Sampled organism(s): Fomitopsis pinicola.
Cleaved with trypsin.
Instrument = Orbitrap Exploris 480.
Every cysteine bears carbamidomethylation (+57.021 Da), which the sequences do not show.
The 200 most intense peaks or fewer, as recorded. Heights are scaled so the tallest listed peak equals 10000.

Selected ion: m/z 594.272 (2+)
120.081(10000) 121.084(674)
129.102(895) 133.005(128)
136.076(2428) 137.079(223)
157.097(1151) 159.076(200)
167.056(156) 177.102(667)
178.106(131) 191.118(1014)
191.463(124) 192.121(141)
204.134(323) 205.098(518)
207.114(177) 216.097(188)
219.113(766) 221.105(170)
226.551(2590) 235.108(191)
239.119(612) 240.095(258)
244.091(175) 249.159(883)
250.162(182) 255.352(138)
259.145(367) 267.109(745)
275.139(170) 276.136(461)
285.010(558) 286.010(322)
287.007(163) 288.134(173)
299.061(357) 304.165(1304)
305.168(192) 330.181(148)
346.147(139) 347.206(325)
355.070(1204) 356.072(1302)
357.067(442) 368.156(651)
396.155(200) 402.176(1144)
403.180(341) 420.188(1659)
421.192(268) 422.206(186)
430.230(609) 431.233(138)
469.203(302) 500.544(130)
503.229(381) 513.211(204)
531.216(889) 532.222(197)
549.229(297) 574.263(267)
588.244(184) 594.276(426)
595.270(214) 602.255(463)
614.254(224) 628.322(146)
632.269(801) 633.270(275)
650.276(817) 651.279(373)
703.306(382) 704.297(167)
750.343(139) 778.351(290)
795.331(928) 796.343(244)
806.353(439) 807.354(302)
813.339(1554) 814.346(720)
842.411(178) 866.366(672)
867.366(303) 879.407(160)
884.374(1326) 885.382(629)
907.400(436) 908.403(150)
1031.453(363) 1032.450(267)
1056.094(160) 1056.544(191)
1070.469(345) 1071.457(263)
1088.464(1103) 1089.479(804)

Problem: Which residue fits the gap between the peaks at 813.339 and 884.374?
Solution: The residue matching the gap of 71.035 is alanine (A), residue mass 71.037.

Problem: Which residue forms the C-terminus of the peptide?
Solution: Tyrosine, written Y.

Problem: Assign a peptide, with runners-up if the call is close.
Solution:
  VGFAYTEHTY (99%)

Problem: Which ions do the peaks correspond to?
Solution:
immonium F: 120.081
immonium F iso1: 121.084
a2+: 129.102
immonium Y: 136.076
immonium Y iso1: 137.079
b2+: 157.097
int(GF-CO): 177.102
int(GF-CO) iso1: 178.106
int(FA-CO): 191.118
int(FA-CO) iso1: 192.121
int(GF): 205.098
int(AY-CO): 207.114
int(FA): 219.113
int(AY): 235.108
int(EH): 267.109
int(GFA): 276.136
b3+: 304.165
b3+ iso1: 305.168
int(TEH): 368.156
y3-H2O+: 402.176
y3-H2O+ iso1: 403.180
y3+: 420.188
y3+ iso1: 421.192
int(TEHT): 469.203
y4-H2O+: 531.216
y4-H2O+ iso1: 532.222
y4+: 549.229
y5-H2O+: 632.269
y5-H2O+ iso1: 633.270
y5+: 650.276
y5+ iso1: 651.279
b7-H2O+: 750.343
y6-H2O+: 795.331
y6+: 813.339
y6+ iso1: 814.346
y7-H2O+: 866.366
y7-H2O+ iso1: 867.366
y7+: 884.374
y7+ iso1: 885.382
y8+: 1031.453
y8+ iso1: 1032.450
y9+: 1088.464

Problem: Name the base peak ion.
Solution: At m/z 120.081 the ion is immonium F, which denotes the immonium ion of phenylalanine.

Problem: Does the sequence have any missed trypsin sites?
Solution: Missed sites: 0.

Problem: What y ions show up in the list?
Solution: y3, y4, y5, y6, y7, y8 and y9.

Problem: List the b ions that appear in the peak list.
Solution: b2 and b3.